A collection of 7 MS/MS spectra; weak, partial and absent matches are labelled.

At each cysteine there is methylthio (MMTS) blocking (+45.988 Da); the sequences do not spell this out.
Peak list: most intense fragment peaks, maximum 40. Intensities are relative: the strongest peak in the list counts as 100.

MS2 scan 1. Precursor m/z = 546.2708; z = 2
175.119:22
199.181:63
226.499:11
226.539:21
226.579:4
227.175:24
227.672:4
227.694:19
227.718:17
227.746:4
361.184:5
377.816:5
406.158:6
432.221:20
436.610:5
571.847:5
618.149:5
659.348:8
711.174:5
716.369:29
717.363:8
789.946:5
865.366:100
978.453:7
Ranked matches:
  LLCGGGIAADR, high
Annotation: 175.119 [y1], 361.184 [y3], 432.221 [y4], 659.348 [y7], 716.369 [y8], 865.366 [y9], 978.453 [y10], 227.175 [b2], 199.181 [a2]

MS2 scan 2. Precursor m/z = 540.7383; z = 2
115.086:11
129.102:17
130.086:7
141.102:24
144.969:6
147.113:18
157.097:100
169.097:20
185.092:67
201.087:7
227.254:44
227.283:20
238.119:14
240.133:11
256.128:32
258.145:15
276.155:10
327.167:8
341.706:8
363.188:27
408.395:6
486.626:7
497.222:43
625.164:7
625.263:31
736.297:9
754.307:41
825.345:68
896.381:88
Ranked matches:
  SPAAECLSEK, high
Annotation: 147.113 [y1], 276.155 [y2], 363.188 [y3], 625.263 [y5], 754.307 [y6], 825.345 [y7], 896.381 [y8], 497.222 [y9^2+], 185.092 [b2], 256.128 [b3], 327.167 [b4], 129.102 [y1-H2O], 130.086 [y1-NH3], 258.145 [y2-H2O], 736.297 [y6-H2O], 238.119 [b3-H2O], 157.097 [a2], 141.102 [internal PA-CO], 169.097 [internal PA], 201.087 [internal AE], 240.133 [internal PAA]

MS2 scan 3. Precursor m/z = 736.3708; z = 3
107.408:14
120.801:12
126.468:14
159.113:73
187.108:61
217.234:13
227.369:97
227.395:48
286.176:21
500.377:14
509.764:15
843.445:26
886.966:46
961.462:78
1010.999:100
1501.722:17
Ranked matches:
  SVVCSDVEQQVIVIEEEKK, low
Annotation: 843.445 [y14^2+], 886.966 [y15^2+], 961.462 [y16^2+], 1010.999 [y17^2+], 187.108 [b2], 286.176 [b3], 159.113 [a2]

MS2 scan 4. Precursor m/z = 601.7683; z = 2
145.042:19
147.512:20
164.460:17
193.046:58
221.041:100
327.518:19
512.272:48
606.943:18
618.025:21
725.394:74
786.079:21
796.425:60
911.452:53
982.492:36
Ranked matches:
  CAADAGRPPGEL, fairly high
Annotation: 512.272 [y5], 725.394 [y7], 796.425 [y8], 911.452 [y9], 982.492 [y10], 221.041 [b2], 193.046 [a2]

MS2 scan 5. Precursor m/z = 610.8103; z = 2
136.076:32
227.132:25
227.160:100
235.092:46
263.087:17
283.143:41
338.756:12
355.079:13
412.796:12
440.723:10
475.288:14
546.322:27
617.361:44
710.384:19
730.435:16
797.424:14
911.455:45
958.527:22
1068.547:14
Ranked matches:
  CLNNLAASQLK, high
Annotation: 475.288 [y4], 546.322 [y5], 617.361 [y6], 730.435 [y7], 958.527 [y9], 263.087 [b2], 235.092 [a2]

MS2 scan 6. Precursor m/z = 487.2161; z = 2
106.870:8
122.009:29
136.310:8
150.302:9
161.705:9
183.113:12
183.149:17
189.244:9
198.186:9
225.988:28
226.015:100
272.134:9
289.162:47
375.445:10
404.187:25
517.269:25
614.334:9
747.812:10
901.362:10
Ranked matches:
  [Gln->pyro-Glu]-QVCPLDNR, high
Annotation: 289.162 [y2], 404.187 [y3], 517.269 [y4], 614.334 [y5], 272.134 [y2-NH3], 183.113 [a2]

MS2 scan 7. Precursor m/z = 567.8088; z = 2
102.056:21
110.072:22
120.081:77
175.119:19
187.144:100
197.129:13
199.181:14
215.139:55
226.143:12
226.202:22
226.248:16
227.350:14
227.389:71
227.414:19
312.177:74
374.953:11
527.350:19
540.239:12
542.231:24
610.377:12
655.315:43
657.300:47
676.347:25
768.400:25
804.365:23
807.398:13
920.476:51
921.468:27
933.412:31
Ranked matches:
  TILMCGPLIK, fairly high
Annotation: 527.350 [y5], 676.347 [y6], 807.398 [y7], 920.476 [y8], 215.139 [b2], 197.129 [b2-H2O], 187.144 [a2]

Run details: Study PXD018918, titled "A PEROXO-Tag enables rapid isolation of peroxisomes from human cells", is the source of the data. Sample organism: Homo sapiens. The study introduces a peroxisome-targeted 3XHA epitope tag (PEROXO-Tag) and an anti-HA immunoprecipitation workflow for rapid isolation of peroxisomes from HEK293T cells, characterised by proteomics. Experimental condition: strain: HEK293T; material: whole-cell lysate; extract: none (whole-cell digest); pool: Control-PEROXO and HA-PEROXO cells combined, high pH fractionated. Proteolysis: trypsin. The experiment used Q Exactive HF-X as its mass spectrometer.